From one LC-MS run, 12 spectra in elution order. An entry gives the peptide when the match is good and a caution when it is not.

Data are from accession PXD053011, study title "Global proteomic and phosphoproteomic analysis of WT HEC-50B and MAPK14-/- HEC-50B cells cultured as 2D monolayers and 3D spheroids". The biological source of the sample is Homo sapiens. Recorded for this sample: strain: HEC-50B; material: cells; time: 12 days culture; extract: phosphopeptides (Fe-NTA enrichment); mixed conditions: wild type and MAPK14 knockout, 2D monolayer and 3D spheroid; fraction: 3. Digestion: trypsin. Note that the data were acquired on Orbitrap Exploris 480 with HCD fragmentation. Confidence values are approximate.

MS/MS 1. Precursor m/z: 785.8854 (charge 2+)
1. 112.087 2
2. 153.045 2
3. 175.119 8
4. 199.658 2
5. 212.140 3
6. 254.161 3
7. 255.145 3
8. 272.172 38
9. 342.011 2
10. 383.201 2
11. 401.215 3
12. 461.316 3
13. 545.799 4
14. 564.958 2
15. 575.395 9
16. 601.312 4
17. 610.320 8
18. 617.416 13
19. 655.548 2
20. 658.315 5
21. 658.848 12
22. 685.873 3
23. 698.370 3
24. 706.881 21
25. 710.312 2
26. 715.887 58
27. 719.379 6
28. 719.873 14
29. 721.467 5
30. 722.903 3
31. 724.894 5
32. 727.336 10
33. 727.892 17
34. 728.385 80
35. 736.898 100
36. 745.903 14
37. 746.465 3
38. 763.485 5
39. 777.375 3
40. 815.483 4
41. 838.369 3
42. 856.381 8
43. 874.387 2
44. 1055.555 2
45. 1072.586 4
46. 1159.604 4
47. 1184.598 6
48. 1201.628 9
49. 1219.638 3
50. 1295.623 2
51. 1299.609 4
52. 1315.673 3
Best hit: [TMTpro]-RRES[Phospho]QEEPR - confident, 99%
Formula: C54[13C]7H105N20[15N]2O24P
Protein match: Epidermal growth factor receptor kinase substrate 8-like protein 2 (EPS8L2, Q9H6S3)
Neutral mass: 1569.756 Da
Annotation:
imm R-NH3 112.09
y1 175.12
y2-H2O 254.16
y2-NH3 255.15
y2 272.17
y3-H2O 383.20
y3 401.22
b1 461.32
b7-H3PO4++ 601.31
b2 617.42
y5 658.32
y6-H3PO4 727.34
parent-H3PO4++ 736.90
b3 746.47
parent-NH3++ 777.38
b4-H3PO4 815.48
y7-H3PO4 856.38
b6-H3PO4 1072.59
b7-H3PO4 1201.63
b7 1299.61

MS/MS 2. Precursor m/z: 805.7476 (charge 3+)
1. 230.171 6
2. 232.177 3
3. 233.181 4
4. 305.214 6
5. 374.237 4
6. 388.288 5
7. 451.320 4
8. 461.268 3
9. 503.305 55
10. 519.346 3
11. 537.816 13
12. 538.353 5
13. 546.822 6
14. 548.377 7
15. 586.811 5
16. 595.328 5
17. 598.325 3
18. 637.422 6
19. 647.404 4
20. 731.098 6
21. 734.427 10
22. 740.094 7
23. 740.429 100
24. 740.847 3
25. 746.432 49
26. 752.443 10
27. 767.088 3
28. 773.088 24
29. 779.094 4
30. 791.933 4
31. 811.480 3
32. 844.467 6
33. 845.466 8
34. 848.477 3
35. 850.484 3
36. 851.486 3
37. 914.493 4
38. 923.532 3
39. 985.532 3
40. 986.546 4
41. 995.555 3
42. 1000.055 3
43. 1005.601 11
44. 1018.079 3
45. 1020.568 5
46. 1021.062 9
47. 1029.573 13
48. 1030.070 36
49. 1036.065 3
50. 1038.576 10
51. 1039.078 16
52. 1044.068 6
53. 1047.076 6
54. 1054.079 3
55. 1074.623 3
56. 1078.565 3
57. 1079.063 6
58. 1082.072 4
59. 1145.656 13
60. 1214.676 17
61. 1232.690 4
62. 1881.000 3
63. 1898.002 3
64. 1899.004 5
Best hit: [TMTpro]-S[Phospho]SHK[TMTpro]DS[Phospho]PRDVSK[TMTpro] - fairly confident, 90%; or [TMTpro]-SS[Phospho]HK[TMTpro]DS[Phospho]PRDVSK[TMTpro] - doubtful, 5%
The doubt is over which residue is modified.
Formula: C78[13C]21H168N22[15N]6O36P2
Protein match: U2 snRNP-associated SURP motif-containing protein (U2SURP, O15042)
Neutral mass: 2414.221 Da
Annotation (top candidate):
cleaved tag 305.21
y1 451.32
b2-H3PO4 461.27
y6++ 503.31
y7-H3PO4++ 537.82
y2 538.35
y8-H3PO4++ 595.33
b3-H3PO4 598.33
y3 637.42
y4 752.44
parent-H3PO4+++ 773.09
y9-H3PO4++ 811.48
y11-H3PO4++ 923.53
y6 1005.60
y7-H3PO4 1074.62
b5-H3PO4 1145.66

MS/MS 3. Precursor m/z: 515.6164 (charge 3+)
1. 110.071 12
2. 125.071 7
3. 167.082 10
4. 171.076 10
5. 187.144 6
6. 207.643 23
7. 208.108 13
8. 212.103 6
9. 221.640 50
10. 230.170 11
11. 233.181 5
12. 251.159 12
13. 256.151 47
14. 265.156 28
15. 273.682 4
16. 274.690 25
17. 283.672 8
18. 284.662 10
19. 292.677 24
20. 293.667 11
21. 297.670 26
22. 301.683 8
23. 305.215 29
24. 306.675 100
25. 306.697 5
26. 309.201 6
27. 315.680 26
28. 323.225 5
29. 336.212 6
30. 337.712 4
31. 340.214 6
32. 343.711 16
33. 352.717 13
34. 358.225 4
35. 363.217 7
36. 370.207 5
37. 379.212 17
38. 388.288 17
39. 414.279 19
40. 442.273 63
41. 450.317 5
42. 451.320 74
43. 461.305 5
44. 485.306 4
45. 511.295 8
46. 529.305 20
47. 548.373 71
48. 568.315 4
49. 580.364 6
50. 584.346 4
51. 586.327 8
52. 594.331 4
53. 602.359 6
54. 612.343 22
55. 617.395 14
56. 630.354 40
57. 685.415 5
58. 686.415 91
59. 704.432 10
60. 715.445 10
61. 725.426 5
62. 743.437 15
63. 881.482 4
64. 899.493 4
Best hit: [TMTpro]-HSTLSS[Phospho]PK[TMTpro] - confident, 98%
Formula: C52[13C]14H112N13[15N]4O22P
Protein match: Pleckstrin homology domain-containing family A member 5 (PLEKHA5, Q9HAU0)
Neutral mass: 1543.827 Da
Annotation:
imm H 110.07
b1++ 221.64
b2-H2O++ 256.15
b2++ 265.16
y2++ 274.69
cleaved tag 305.22
b3-H2O++ 306.68
y3-H3PO4++ 309.20
b3++ 315.68
y4-H3PO4++ 352.72
b4-H2O++ 363.22
a1 414.28
b1 442.27
y1 451.32
b2-H2O 511.30
b2 529.31
y2 548.37
a3 602.36
b3-H2O 612.34
y3-H3PO4 617.40
b3 630.35
y4-H3PO4 704.43
a4 715.45
b4-H2O 725.43
b4 743.44
b6-H3PO4 899.49

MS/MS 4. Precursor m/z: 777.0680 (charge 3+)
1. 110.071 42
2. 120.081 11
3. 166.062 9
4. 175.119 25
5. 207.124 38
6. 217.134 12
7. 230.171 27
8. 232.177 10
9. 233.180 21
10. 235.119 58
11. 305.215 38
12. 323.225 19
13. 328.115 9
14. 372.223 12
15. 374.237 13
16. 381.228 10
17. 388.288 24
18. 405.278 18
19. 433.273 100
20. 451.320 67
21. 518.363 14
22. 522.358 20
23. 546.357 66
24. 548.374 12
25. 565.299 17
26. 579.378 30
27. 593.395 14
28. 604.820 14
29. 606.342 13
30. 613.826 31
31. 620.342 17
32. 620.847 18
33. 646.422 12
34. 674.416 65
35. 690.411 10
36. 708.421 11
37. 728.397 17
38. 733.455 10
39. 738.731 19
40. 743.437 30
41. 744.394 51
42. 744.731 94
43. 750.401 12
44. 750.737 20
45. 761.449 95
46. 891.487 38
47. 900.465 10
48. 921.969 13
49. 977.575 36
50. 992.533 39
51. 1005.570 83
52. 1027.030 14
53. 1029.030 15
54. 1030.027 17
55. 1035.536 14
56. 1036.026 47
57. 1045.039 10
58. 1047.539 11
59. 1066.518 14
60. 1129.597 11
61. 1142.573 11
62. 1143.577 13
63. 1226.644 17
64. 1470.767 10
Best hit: [TMTpro]-QIQSPFPHTNS[Phospho]EQK[TMTpro] - confident, 99%
Formula: C87[13C]14H160N23[15N]4O33P
Protein match: Protein shisa-2 homolog (SHISA2, Q6UWI4)
Neutral mass: 2328.182 Da
Annotation:
imm H 110.07
imm F 120.08
PH-CO internal 207.12
PH internal 235.12
cleaved tag 305.22
a1 405.28
b1 433.27
y1 451.32
a2 518.36
b2 546.36
y7-H3PO4++ 565.30
y2 579.38
y8-H3PO4++ 613.83
b8++ 620.34
b8++ isotope 620.85
a3 646.42
b3 674.42
y3-H2O 690.41
y3 708.42
a4 733.46
b4-H2O 743.44
b4 761.45
y5-H3PO4 891.49
a6 977.58
y6-H3PO4 992.53
b6 1005.57
y7-H3PO4 1129.60
y8-H3PO4 1226.64
y10-H3PO4 1470.77

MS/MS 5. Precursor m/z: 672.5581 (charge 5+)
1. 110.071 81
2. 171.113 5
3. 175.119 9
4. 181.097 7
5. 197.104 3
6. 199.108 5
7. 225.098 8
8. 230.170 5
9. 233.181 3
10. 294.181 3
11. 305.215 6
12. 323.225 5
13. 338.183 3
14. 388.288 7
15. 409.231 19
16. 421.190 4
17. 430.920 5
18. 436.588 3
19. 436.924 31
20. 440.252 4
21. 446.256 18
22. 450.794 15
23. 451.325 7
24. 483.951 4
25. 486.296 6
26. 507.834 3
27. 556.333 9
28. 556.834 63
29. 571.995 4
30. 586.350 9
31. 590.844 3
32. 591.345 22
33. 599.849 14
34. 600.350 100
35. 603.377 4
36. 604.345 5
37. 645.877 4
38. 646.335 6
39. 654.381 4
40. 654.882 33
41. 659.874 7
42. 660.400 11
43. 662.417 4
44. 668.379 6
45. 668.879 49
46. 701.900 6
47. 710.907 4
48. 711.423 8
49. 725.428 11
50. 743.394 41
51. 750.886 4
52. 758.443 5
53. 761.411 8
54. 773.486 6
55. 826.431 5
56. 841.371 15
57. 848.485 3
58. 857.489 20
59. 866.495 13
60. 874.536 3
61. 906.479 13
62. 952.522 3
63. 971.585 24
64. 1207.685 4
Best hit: [TMTpro]-K[TMTpro]YPDSHLPTLGSK[TMTpro]T[Phospho]PPAS[Phospho]PHR - leaning, 80%; or [TMTpro]-K[TMTpro]YPDSHLPTLGS[Phospho]K[TMTpro]TPPAS[Phospho]PHR - doubtful, 15%
The doubt is over which residue is modified.
Protein match: Sickle tail protein homolog (KIAA1217, Q5T5P2)
Neutral mass: 3357.754 Da
Annotation (top candidate):
imm H 110.07
LG internal 171.11
y1 175.12
PT-H2O internal 181.10
SH-CO internal 197.10
PT internal 199.11
SH internal 225.10
cleaved tag 305.22
SHL internal 338.18
y3 409.23
y7++ 421.19
b6+++ 446.26
b2++ 450.79
b7+++ 483.95
b4++ 556.83
b5-H2O++ 591.35
b5++ 600.35
b6-H2O++ 659.87
b6++ 668.88
b7++ 725.43
y7-H3PO4 743.39
y11-H3PO4++ 750.89
y7 841.37
y14-H3PO4++ 906.48

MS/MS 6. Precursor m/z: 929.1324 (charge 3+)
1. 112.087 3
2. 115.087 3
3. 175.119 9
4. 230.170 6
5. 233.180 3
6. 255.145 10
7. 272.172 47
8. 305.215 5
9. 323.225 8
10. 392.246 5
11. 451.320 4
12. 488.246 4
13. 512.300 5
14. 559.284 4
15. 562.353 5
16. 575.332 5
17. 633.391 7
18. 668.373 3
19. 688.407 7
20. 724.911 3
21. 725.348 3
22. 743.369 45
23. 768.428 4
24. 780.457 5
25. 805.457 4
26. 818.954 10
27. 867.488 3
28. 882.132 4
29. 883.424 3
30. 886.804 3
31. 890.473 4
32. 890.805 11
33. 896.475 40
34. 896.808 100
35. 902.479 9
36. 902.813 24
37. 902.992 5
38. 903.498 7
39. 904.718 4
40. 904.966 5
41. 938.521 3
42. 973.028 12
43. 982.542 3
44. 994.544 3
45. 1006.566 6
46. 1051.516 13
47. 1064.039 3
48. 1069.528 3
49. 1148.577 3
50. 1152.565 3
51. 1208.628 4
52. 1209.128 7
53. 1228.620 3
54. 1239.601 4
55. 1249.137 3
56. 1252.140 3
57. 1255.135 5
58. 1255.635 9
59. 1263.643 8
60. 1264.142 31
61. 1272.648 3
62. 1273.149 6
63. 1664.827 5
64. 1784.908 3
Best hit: [TMTpro]-SGLAFSRPSQLSTPAAS[Phospho]PSASEPR - confident, 99%
Formula: C110[13C]7H191N32[15N]2O42P
Protein match: F-box/WD repeat-containing protein 9 (FBXW9, Q5XUX1)
Neutral mass: 2784.375 Da
Annotation:
imm R-NH3 112.09
y1 175.12
y2-NH3 255.15
y2 272.17
cleaved tag 305.22
b1 392.25
y4 488.25
b7++ 512.30
y5 559.28
b3 562.35
b4 633.39
b10++ 668.37
b11++ 724.91
y7 743.37
b12++ 768.43
b5 780.46
b13++ 818.95
b6 867.49
y9-H3PO4 883.42
parent-H3PO4+++ 896.48
parent-H3PO4+++ isotope 896.81
b15++ 902.99
b15++ isotope 903.50
b16++ 938.52
b17-H3PO4++ 973.03
b7-NH3 1006.57
y11-H3PO4 1051.52
y23-H3PO4++ 1148.58
y12-H3PO4 1152.57
b22-H3PO4++ 1208.63
b22-H3PO4++ isotope 1209.13
y13-H3PO4 1239.60
y17-H3PO4 1664.83

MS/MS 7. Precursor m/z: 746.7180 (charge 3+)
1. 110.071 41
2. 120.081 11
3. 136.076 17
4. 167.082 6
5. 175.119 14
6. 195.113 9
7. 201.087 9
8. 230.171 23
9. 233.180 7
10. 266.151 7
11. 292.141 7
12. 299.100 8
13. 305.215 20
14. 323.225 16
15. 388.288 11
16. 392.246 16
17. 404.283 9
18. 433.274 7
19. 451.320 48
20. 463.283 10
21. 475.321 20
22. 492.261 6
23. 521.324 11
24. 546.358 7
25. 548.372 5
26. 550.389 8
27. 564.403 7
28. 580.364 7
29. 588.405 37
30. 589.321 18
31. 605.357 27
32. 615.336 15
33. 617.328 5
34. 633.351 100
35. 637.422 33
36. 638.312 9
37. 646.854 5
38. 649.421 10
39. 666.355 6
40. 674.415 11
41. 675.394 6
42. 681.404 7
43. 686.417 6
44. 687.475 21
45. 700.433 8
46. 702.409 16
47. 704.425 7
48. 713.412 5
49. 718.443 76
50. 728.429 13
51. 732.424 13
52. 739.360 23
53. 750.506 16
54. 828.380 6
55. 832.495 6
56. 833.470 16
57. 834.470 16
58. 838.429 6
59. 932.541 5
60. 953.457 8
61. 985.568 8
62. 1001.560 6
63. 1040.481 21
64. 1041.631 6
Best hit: [TMTpro]-SSS[Phospho]SLLAS[Phospho]PGHISVK[TMTpro] - tentative, 45%; or [TMTpro]-SS[Phospho]SSLLAS[Phospho]PGHISVK[TMTpro] - doubtful, 25%; or [TMTpro]-SSSS[Phospho]LLAS[Phospho]PGHISVK[TMTpro] - doubtful, 10%; or [TMTpro]-SSS[Phospho]S[Phospho]LLASPGHISVK[TMTpro] - doubtful, 5%
The doubt is over which residue is modified.
Protein match: Extended synaptotagmin-2 (ESYT2, A0FGR8)
Neutral mass: 2237.132 Da
Annotation (top candidate):
imm H 110.07
PGH internal 292.14
cleaved tag 305.22
b1 392.25
y1 451.32
y7++ 521.32
y2 550.39
y3 637.42
y4 750.51
b5-H2O 828.38
b7-H3PO4 932.54
y7 1041.63

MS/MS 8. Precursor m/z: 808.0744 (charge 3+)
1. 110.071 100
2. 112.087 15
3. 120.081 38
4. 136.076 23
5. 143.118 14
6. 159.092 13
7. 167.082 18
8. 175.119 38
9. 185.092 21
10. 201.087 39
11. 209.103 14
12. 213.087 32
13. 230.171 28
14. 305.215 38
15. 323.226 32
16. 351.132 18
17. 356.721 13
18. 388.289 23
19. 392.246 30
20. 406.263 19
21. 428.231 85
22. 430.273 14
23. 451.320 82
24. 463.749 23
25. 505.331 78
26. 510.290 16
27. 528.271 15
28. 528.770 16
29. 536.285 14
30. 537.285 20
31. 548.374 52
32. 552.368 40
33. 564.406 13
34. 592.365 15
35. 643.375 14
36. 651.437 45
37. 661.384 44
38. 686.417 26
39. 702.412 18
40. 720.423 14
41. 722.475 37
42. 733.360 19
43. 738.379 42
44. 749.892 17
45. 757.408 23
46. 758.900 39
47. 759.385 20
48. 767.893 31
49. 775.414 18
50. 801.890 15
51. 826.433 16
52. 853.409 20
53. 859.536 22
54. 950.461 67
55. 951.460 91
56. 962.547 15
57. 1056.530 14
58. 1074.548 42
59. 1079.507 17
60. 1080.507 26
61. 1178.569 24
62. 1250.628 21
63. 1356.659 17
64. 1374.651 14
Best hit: [TMTpro]-TYSTSFT[Phospho]PMYHAVTK[TMTpro] - tentative, 45%; or [TMTpro]-TYSTS[Phospho]FTPMYHAVTK[TMTpro] - tentative, 40%; or [TMTpro]-TYS[Phospho]TSFTPMYHAVTK[TMTpro] - doubtful, 5%
The doubt is over which residue is modified.
Protein match: Glutathione reductase, mitochondrial (GSR, P00390)
Neutral mass: 2421.201 Da
Annotation (top candidate):
imm H 110.07
imm F 120.08
imm Y 136.08
cleaved tag 305.22
b1 406.26
y5++ 430.27
y1 451.32
y2 552.37
y3 651.44
y4 722.48
b4 757.41
parent-H3PO4+++ 775.41
b11-H3PO4++ 801.89
b5-H2O 826.43
y5 859.54
b7-H3PO4 1074.55

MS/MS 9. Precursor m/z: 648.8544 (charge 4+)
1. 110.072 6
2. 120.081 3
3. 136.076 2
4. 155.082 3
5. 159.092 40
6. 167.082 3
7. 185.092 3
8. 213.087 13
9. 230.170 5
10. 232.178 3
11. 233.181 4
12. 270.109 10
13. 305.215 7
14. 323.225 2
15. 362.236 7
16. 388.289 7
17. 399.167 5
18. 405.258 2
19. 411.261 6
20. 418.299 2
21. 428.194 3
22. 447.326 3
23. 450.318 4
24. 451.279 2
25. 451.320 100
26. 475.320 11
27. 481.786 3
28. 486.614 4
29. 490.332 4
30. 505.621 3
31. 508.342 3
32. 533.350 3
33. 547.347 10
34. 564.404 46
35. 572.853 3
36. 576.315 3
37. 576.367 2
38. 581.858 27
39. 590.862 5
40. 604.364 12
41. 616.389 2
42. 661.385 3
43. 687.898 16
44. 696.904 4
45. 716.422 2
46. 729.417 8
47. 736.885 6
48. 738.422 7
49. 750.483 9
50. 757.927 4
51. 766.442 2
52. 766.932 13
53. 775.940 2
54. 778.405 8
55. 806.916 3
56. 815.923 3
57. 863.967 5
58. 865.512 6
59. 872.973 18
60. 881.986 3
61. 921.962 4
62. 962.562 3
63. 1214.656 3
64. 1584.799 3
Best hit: [TMTpro]-GLEGK[TMTpro]S[Phospho]PDTGPDWLK[TMTpro] - confident, 99%
Formula: C95[13C]21H186N21[15N]6O36P
Protein match: Histone-lysine N-methyltransferase 2D (KMT2D, O14686)
Neutral mass: 2591.388 Da
Annotation:
GP internal 155.08
imm W 159.09
PD-CO internal 185.09
PD internal 213.09
GPD internal 270.11
cleaved tag 305.22
b1 362.24
PDW internal 399.17
a2 447.33
y1 451.32
b2 475.32
y5++ 481.79
GK[TMTpro] internal 490.33
b5++ 547.35
y2 564.40
a3 576.37
b6-H3PO4++ 581.86
b3 604.36
b4 661.39
b8-H3PO4++ 687.90
b8++ 736.89
b9-H3PO4++ 738.42
y3 750.48
b10-H3PO4++ 766.93
b9-H2O++ 778.41
b10-H2O++ 806.92
b10++ 815.92
y4 865.51
b12-H3PO4++ 872.97
b12++ 921.96
y5 962.56

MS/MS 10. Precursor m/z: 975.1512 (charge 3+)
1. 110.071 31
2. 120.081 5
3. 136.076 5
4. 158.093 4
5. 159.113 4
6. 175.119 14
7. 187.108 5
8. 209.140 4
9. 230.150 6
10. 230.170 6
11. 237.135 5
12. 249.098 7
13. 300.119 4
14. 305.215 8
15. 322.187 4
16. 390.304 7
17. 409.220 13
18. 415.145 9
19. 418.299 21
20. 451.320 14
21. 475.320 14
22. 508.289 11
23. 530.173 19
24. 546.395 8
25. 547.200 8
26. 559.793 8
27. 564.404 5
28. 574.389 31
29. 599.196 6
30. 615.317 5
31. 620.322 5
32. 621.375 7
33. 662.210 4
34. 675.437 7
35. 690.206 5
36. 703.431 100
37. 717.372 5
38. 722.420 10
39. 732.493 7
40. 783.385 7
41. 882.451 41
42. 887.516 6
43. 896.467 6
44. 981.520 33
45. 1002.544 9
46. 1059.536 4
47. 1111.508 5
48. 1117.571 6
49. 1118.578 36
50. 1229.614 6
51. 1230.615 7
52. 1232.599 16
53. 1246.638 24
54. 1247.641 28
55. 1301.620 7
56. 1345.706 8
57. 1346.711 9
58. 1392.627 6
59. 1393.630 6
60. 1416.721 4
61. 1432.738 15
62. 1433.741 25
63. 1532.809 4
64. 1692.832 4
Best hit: [TMTpro]-LGVEPSDDDC[Carbamidomethyl]VSVQHVC[Carbamidomethyl]TIVSFR - confident, 99%
Formula: C118[13C]7H200N32[15N]2O42S2
Protein match: Hexokinase-1 (HK1, P19367)
Neutral mass: 2922.432 Da
Annotation:
imm H 110.07
imm F 120.08
y1-NH3 158.09
VS-CO internal 159.11
y1 175.12
VS internal 187.11
HV-CO internal 209.14
HV internal 237.14
PSD internal 300.12
cleaved tag 305.22
y2 322.19
a1 390.30
y3 409.22
PSDD internal 415.15
b1 418.30
b2 475.32
y4 508.29
PSDDD internal 530.17
a3 546.40
y9++ 559.79
b3 574.39
y5 621.38
a4 675.44
PSDDDC[Carbamidomethyl] internal 690.21
b4 703.43
y6 722.42
y7 882.45
b6 887.52
y8 981.52
b7 1002.54
b8 1117.57
y9 1118.58
y10-NH3 1229.61
y10-NH3 isotope 1230.62
b9 1232.60
y10 1246.64
y10 isotope 1247.64
b21++ 1301.62
y11 1345.71
y11 isotope 1346.71
b10 1392.63
b10 isotope 1393.63
y12 1432.74
y12 isotope 1433.74

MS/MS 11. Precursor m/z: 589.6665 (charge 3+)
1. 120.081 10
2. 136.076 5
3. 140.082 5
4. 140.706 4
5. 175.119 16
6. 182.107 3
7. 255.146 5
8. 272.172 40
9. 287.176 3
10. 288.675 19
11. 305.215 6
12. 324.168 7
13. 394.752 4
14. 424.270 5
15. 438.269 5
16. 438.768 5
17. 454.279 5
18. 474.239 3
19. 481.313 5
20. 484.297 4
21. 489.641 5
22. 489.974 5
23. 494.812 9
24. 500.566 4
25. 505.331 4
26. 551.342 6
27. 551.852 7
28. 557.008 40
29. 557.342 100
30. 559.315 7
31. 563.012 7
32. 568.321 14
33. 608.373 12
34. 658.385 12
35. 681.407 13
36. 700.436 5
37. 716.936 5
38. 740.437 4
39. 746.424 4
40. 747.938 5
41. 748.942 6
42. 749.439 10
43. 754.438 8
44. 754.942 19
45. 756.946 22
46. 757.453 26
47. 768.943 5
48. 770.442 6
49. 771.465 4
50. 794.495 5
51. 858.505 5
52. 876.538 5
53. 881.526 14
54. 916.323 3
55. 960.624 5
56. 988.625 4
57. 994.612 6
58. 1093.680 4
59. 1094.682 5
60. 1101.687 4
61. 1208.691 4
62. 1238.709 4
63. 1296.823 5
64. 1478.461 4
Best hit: [TMTpro]-RDVLSLLNLS[Phospho]PR - confident, 99%
Formula: C68[13C]7H133N20[15N]2O24P
Protein match: Tetratricopeptide repeat protein 28 (TTC28, Q96AY4)
Neutral mass: 1765.978 Da
Annotation:
y1 175.12
y2-NH3 255.15
y2 272.17
b2++ 288.68
cleaved tag 305.22
b4++ 394.75
b5++ 438.27
b5++ isotope 438.77
y4-H3PO4 454.28
b6++ 494.81
parent-H3PO4+++ 557.01
b2-NH3 559.32
y5-H3PO4 568.32
b8++ 608.37
b3-NH3 658.39
y6-H3PO4 681.41
b4-NH3 771.47
y7-H3PO4 794.50
b5-NH3 858.51
y8-H3PO4 881.53
y9-H3PO4 994.61
y10-H3PO4 1093.68
y10-H3PO4 isotope 1094.68
b7 1101.69
y11-H3PO4 1208.69

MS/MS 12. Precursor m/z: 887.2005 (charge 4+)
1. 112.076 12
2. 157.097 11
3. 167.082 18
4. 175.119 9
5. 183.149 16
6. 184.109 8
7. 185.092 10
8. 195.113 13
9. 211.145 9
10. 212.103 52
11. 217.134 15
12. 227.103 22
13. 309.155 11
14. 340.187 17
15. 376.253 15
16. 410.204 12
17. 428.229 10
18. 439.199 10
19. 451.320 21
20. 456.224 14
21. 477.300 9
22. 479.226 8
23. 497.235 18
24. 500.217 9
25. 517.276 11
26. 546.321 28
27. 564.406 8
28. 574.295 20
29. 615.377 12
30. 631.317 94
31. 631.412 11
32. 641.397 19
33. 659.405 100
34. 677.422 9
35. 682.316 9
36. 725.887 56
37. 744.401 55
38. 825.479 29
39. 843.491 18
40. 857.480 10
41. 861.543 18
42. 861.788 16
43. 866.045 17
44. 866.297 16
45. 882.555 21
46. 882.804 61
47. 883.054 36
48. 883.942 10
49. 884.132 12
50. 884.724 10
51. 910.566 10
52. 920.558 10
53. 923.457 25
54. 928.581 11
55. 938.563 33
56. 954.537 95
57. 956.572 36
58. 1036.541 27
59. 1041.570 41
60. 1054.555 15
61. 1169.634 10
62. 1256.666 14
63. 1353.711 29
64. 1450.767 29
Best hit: [TMTpro]-ATS[Phospho]LPSIPNPFPELC[Carbamidomethyl]SPPSQSPILGGPSSAR - fairly confident, 95%
Formula: C147[13C]7H247N38[15N]2O51PS
Protein match: Growth factor receptor-bound protein 7 (GRB7, Q14451)
Neutral mass: 3544.773 Da
Annotation:
PS-CO internal 157.10
PS-H2O internal 167.08
y1 175.12
LP-CO internal 183.15
PN-CO internal 184.11
PS internal 185.09
PP internal 195.11
LP internal 211.15
PN internal 212.10
PE internal 227.10
PNP internal 309.16
PEL internal 340.19
b1 376.25
PPSQ internal 410.20
PNPF internal 456.22
b2 477.30
PPSQS internal 497.24
PELC[Carbamidomethyl] internal 500.22
y5 517.28
b3-H3PO4 546.32
y6 574.30
y7 631.32
b4-H3PO4 659.41
PNPFPE internal 682.32
y15++ 725.89
y8 744.40
b6-H3PO4 843.49
y9 857.48
b6-H2O 923.46
y10 954.54
b7-H3PO4 956.57
b7-H2O 1036.54
y11 1041.57
b7 1054.56
y12 1169.63
y13 1256.67
y14 1353.71
y15 1450.77